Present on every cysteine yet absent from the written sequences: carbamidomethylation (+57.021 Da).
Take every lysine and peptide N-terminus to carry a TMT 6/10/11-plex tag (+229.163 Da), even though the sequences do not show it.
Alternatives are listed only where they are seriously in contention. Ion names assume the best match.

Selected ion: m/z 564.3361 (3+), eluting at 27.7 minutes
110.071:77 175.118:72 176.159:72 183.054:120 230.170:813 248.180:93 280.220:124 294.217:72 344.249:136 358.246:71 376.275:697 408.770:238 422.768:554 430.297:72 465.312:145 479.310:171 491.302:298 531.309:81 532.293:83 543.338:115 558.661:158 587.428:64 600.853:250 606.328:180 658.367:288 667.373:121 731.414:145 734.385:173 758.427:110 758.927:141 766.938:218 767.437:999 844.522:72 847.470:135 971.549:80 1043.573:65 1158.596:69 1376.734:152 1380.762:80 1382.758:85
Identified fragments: 230.170 intact tag | 294.217 b1++ | 358.246 b2++ | 376.275 y1 | 422.768 b3++ | 479.310 b4++ | 491.302 y2 | 543.338 b5++ | 558.661 parent-NH3+++ | 587.428 b1 | 600.853 b6++ | 606.328 y3 | 658.367 b7++ | 734.385 y4 | 844.522 b3 | 847.470 y5
Likeliest peptide: KQELQDDK - firm
Modifications: only the fixed ones
Calculated monoisotopic mass: 1689.9870 Da
Error: -0.3 ppm
Bonds covered: 7 of 7
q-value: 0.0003
Neutral mass: 1689.986 Da
Specificity: one end was not made by the enzyme
Order taken from the database: none

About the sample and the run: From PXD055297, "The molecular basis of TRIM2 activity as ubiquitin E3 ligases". Species in the dataset: Homo sapiens and Mus musculus. Recorded for this sample: method: TMT isobaric labelling, high pH reversed-phase fractionation, nanoLC-MS/MS DDA; fraction: fraction 11. Proteolysis: trypsin. Frag. method: HCD.